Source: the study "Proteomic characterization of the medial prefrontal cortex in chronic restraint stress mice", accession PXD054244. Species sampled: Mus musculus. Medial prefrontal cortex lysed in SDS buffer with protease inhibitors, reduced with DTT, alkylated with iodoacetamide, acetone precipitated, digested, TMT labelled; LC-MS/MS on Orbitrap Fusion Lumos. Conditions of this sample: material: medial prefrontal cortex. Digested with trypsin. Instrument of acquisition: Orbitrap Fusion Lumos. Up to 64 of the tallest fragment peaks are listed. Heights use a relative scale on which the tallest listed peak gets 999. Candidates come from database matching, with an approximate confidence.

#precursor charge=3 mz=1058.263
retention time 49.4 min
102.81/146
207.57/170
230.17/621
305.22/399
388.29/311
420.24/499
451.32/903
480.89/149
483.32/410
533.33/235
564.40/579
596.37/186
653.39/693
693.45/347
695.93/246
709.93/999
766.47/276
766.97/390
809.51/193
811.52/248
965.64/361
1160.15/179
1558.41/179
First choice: (+304.21)-DLK(+304.21)PENLLFTDENDNLEIK(+304.21)
Reliability: confident, 99%
Other candidates: -
Modified residues: a TMTpro tag on the N-terminus, a TMTpro tag on K3 and a TMTpro tag on K19
Chemical formula: C123[13C]21H233N27[15N]6O45
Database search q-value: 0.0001
Species: Mus musculus
Precursor neutral mass: 3171.767 Da
Stretches of unproven order: P4-E5, F9-L16
Marked peaks: 709.93: b7 2+ | 451.32: y1 | 653.39: b6 2+ | 564.40: y2 | 420.24: b1 | 483.32: b3 2+ | 305.22: tag ion | 766.97: b8 2+ M+1 | 965.64: b3 | 693.45: y3 | 766.47: b8 2+ | 533.33: b2 | 596.37: b5 2+